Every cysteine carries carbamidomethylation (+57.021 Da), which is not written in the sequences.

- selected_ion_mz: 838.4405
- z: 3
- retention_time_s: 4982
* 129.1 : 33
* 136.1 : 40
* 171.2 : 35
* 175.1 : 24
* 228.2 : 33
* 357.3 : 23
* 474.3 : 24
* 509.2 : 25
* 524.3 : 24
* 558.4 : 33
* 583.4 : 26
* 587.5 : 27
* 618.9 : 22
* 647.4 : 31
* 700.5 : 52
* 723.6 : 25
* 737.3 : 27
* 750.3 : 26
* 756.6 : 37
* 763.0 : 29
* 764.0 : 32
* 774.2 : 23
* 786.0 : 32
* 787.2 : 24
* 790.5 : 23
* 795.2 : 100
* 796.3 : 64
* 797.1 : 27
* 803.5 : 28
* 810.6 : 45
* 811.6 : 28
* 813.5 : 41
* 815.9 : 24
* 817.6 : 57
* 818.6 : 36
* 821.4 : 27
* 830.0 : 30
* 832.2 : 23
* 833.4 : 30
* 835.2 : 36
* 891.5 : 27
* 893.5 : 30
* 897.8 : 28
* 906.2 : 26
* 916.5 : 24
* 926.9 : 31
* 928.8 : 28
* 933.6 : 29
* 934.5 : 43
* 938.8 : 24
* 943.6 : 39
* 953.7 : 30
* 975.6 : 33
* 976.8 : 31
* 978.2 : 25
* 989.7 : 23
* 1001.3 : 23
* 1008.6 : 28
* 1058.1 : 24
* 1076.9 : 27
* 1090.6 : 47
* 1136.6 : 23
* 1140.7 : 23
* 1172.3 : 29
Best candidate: AVATVDKYQGM(ox)QNDYILLSLVR (90%)
Formula: C111H181N29O35S; Calculated mass: 2512.2996 Da; Precursor mass error: +0.0 ppm; Share of listed intensity explained: 19%; Backbone bonds with an ion: 9 of 21; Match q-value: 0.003; Protein's organism: Toxoplasma gondii; Measured neutral mass: 2512.300 Da; Residues the ladder does not order: A1-V2, T4-Y8, Q9-D14, S19-V21
Fragment matches: y6 (700.5), y7 (813.5), imm Y (136.1), b2 (171.2), y8 (976.8), y14 2+ (833.4), y20 2+ (1172.3), y5 (587.5), y15-H2O 2+ (906.2), y1 (175.1), y4 (474.3), y19 2+ (1136.6)

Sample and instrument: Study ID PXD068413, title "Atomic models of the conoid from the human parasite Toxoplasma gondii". The biological source of the sample is Toxoplasma gondii. Cryo-EM structures of the Toxoplasma gondii conoid complexes were determined and conoid proteins identified. Proteomics of isolated conoid preparations (gel-separated, pooled sections) supported protein identification; a single run is deposited. Protein digestion was performed with trypsin. MS/MS acquired on Orbitrap Eclipse. Fragment tolerance: 0.5 m/z.